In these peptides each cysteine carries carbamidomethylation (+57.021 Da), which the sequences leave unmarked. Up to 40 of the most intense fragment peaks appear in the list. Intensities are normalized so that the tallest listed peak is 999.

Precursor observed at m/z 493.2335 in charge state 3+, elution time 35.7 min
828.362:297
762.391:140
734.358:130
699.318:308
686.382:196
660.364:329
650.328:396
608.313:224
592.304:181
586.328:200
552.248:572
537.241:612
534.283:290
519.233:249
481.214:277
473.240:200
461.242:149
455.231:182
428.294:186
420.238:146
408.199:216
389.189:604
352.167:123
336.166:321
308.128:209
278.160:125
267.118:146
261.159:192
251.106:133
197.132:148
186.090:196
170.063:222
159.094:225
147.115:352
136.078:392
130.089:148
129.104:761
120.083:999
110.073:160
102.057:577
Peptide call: VDHEAFEIEM[Oxidation]NK (almost certain)
Chemical formula: C63H96N16O23S; Matched intensity: 58%
Identified fragments: {"120.083": "immonium F", "129.104": "y1-18", "537.241": "y4", "102.057": "immonium E", "552.248": "b5", "650.328": "y5", "147.115": "y1", "699.318": "b6", "828.362": "b7", "481.214": "b4", "519.233": "y4-18", "408.199": "y3", "473.240": "y4-64", "586.328": "y5-64", "261.159": "y2", "110.073": "immonium H", "130.089": "y1-17", "352.167": "b3"}

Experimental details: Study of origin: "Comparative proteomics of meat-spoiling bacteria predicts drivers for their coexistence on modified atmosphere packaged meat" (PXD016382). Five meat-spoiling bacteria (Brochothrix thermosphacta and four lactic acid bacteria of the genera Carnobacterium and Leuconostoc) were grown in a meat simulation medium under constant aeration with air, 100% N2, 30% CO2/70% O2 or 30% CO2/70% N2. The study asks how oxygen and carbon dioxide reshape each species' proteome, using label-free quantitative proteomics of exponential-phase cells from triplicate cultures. Sample conditions: material: bacterial cells; medium: meat simulation medium; time: exponential growth phase. Enzyme used for proteolysis: trypsin. The mass spectrometer used was Q Exactive HF-X, with HCD as the fragmentation method.